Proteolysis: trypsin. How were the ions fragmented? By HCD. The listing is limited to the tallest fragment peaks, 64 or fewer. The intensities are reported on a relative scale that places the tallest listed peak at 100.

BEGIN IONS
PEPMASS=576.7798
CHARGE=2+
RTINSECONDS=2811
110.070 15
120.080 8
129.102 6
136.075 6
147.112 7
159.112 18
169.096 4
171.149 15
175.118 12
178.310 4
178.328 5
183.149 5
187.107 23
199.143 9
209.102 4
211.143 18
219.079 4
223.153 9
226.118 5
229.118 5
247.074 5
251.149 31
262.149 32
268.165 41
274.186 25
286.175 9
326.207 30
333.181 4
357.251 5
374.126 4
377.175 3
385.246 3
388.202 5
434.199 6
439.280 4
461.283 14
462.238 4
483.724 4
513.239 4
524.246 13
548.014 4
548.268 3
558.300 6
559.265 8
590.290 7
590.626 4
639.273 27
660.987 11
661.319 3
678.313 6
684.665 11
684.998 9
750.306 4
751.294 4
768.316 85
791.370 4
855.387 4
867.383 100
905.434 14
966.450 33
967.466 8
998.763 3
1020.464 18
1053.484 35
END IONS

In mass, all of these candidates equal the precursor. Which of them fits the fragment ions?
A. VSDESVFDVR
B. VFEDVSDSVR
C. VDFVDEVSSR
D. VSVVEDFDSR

Choose D, VSVVEDFDSR. b and y ions with a match: 6 for A, 4 for B, 3 for C and 14 for D.

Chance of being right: 99%
Annotation: y(1) 175.12, y(2) 262.15, y(3) 377.18, y(4) 524.25, y(5) 639.27, y(6) 768.32, y(7) 867.38, y(7)^2 434.20, y(8) 966.45, y(8)^2 483.72, y(9) 1053.48, b(2) 187.11, b(3) 286.18, b(4) 385.25, y(6)-H2O 750.31, y(6)-NH3 751.29, b(2)-H2O 169.10, b(3)-H2O 268.17, a(2) 159.11, a(4) 357.25, internal VV-CO 171.15, internal VV 199.14, internal VE 229.12, immonium F 120.08